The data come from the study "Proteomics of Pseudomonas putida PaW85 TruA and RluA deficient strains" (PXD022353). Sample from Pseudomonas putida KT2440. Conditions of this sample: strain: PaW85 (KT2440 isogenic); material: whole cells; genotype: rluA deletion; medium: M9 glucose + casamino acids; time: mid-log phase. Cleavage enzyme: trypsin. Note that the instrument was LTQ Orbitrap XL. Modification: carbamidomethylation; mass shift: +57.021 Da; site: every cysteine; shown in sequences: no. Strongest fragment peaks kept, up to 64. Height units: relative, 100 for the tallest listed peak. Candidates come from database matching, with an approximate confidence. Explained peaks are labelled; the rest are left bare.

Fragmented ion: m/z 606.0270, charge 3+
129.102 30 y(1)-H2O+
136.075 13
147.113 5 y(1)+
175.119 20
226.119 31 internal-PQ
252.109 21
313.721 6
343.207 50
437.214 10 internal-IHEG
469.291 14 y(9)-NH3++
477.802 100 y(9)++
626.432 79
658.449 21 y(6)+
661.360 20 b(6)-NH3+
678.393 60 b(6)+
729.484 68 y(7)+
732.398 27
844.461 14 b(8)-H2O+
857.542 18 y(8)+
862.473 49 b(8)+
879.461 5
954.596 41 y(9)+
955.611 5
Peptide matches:
#1 KIHEGLPSPQALTLALK, probable, 90%
Modified residues: none
Formula: C83H142N22O23
Cleavages seen: 6 of 16
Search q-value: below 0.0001
Protein match: Uncharacterized protein (PP_1788, Q88LY8)
Position in protein: 175-191
Protein's organism: Pseudomonas putida
Order not shown by the fragments: K1-L6, P7-S8, L12-L16